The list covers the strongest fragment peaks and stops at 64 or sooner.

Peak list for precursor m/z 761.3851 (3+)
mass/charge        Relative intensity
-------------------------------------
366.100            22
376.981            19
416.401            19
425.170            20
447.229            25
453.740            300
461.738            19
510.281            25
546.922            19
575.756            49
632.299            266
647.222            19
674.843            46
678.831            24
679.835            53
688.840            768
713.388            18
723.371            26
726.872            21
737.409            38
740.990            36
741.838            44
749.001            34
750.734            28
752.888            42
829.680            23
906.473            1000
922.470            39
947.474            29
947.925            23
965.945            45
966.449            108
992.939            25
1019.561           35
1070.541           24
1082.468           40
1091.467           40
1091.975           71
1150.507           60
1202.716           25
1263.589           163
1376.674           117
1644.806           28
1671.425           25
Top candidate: ELFQEM[Oxidation]NIELIPPYMIASK
Certainty: about even
Alternative assignments: n/a
Observed mass: 2281.133 Da
Explained peaks: 453.740 y8 2+ | 510.281 y9 2+ | 906.473 y8 | 1019.561 y9 | 1150.507 b9 | 1263.589 b10 | 1376.674 b11

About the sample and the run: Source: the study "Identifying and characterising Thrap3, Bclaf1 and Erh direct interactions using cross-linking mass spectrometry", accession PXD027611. The sample material stems from Mus musculus. Sample conditions: strain: mouse embryonic stem cells; material: nuclear extract; treatment: DSSO cross-linking; extract: anti-ARID1A immunoprecipitation, high-pH reversed-phase fractionated. Protease for the digest: trypsin. Acquisition: CID on Orbitrap Fusion Lumos.